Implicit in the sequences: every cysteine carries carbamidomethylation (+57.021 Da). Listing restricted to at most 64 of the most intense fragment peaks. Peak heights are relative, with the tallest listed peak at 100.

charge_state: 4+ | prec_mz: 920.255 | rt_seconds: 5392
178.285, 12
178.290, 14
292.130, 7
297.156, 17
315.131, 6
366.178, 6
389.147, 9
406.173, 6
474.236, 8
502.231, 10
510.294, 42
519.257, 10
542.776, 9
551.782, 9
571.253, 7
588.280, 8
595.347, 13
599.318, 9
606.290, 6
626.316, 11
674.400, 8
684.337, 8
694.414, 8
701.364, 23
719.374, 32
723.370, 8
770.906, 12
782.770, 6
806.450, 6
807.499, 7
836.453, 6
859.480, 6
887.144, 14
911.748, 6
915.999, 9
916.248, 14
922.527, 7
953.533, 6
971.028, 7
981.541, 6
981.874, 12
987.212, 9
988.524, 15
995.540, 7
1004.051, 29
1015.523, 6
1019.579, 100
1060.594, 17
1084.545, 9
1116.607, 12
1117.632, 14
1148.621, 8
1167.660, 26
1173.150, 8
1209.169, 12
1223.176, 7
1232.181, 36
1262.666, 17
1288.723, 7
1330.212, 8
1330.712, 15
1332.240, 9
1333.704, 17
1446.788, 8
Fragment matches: y5 at 595.347 | y6 at 694.414 | y7 at 807.499 | y8 at 922.527 | y9 at 1019.579 | y9²⁺ at 510.294 | y10 at 1148.621 | y11 at 1262.666 | y12 at 1333.704 | y13 at 1446.788 | y18²⁺ at 1004.051 | y19²⁺ at 1060.594 | y21²⁺ at 1167.660 | y22²⁺ at 1232.181 | y23²⁺ at 1288.723 | y23³⁺ at 859.480 | y24²⁺ at 1332.240 | y27³⁺ at 987.212 | b2 at 292.130 | b3 at 406.173 | b4 at 519.257 | b5 at 606.290 | b6 at 719.374 | b9 at 1015.523 | b20²⁺ at 1116.607 | b21²⁺ at 1173.150 | b24²⁺ at 1330.212 | y18-NH3²⁺ at 995.540 | y22-H2O²⁺ at 1223.176 | b3-NH3 at 389.147 | b4-NH3 at 502.231 | b5-H2O at 588.280 | b6-H2O at 701.364 | b10-H2O at 1084.545 | prec-NH3⁴⁺ at 915.999 | int PAQ at 297.156 | int ANE at 315.131 | int PAQSLE at 626.316 | int PHVQVI at 674.400 | prec-NH3⁴⁺ 13C at 916.248 | b24²⁺ 13C at 1330.712
Assignment: QYNISLPAQSLETLIPHVQVIANEPDLVSFLTK, 0.99
Modifications: none; Chemical formula: C168H269N41O51; Theoretical neutral mass: 3676.9716 Da; Intensity explained: 75%; Backbone bonds with an ion: 20 of 32; Taxon: Escherichia coli; Measured neutral mass: 3676.991 Da; Order not shown by the fragments: Q1-Y2, P7-Q9, T13-L14, P16-V20, S29-K33

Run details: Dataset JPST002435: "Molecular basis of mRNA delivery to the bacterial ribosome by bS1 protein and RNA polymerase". This sample is of Escherichia coli origin. The sample: fraction: peptide SEC fraction 5. Peptides were produced with trypsin as the protease. Mass spectrometer Orbitrap Fusion Lumos, fragmentation HCD.